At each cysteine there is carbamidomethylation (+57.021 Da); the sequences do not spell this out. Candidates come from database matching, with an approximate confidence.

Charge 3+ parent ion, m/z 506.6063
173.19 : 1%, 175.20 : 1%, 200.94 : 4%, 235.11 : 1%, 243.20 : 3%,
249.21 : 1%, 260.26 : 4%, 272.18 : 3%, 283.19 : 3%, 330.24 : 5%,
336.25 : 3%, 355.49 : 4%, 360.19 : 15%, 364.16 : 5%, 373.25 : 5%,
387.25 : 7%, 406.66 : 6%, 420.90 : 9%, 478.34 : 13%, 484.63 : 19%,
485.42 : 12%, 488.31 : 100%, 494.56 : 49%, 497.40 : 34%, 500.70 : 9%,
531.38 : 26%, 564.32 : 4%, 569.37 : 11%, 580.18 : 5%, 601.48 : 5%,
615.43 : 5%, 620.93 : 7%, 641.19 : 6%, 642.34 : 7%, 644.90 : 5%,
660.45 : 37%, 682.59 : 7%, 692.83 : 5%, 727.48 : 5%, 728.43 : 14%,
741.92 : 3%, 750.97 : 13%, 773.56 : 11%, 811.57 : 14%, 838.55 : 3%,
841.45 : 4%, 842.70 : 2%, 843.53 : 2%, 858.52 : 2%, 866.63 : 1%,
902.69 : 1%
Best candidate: QTKEEELESALLK
P(correct): 99%
Mods: none
Formula: C65H112N16O25
Calculated mass: 1516.7985 Da
Precursor error: -0.9 ppm
Share of listed intensity explained: 36%
Backbone bonds with an ion: 6 of 12
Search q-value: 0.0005
From protein: Capsular polysaccharide synthesis enzyme CapF (capF, A0A0H3KDF0)
Neutral mass: 1516.797 Da
Order not fixed by the main ion series: Q1-T2, K3-E5, S9-L11, L12-K13
Identified fragments:
173.19 : 1% = unknown, 175.20 : 1% = unknown, 200.94 : 4% = unknown, 235.11 : 1% = unknown, 243.20 : 3% = y(2)-NH3,
249.21 : 1% = unknown, 260.26 : 4% = y(2), 272.18 : 3% = unknown, 283.19 : 3% = unknown, 330.24 : 5% = a(3),
336.25 : 3% = unknown, 355.49 : 4% = unknown, 360.19 : 15% = unknown, 364.16 : 5% = unknown, 373.25 : 5% = unknown,
387.25 : 7% = y(7)^2, 406.66 : 6% = unknown, 420.90 : 9% = b(7)-H2O^2, 478.34 : 13% = unknown, 484.63 : 19% = unknown,
485.42 : 12% = unknown, 488.31 : 100% = unknown, 494.56 : 49% = b(8)^2, 497.40 : 34% = unknown, 500.70 : 9% = prec-H2O^3,
531.38 : 26% = y(5), 564.32 : 4% = unknown, 569.37 : 11% = unknown, 580.18 : 5% = unknown, 601.48 : 5% = unknown,
615.43 : 5% = unknown, 620.93 : 7% = unknown, 641.19 : 6% = unknown, 642.34 : 7% = unknown, 644.90 : 5% = y(11)^2,
660.45 : 37% = y(6), 682.59 : 7% = unknown, 692.83 : 5% = unknown, 727.48 : 5% = unknown, 728.43 : 14% = b(6)-NH3,
741.92 : 3% = unknown, 750.97 : 13% = unknown, 773.56 : 11% = y(7), 811.57 : 14% = unknown, 838.55 : 3% = unknown,
841.45 : 4% = b(7)-NH3, 842.70 : 2% = unknown, 843.53 : 2% = unknown, 858.52 : 2% = b(7), 866.63 : 1% = unknown,
902.69 : 1% = y(8)

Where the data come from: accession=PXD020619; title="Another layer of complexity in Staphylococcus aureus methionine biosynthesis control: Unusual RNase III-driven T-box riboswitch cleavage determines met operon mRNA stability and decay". Source species: Staphylococcus aureus subsp. aureus str. Newman. Recorded for this sample: strain: Newman; material: cells; medium: chemically defined medium without methionine; treatment: methionine addition after methionine deprivation; dose: 10 mM methionine. The protein sample was treated with trypsin for digestion. Fragment m/z values are accurate only to about 0.5.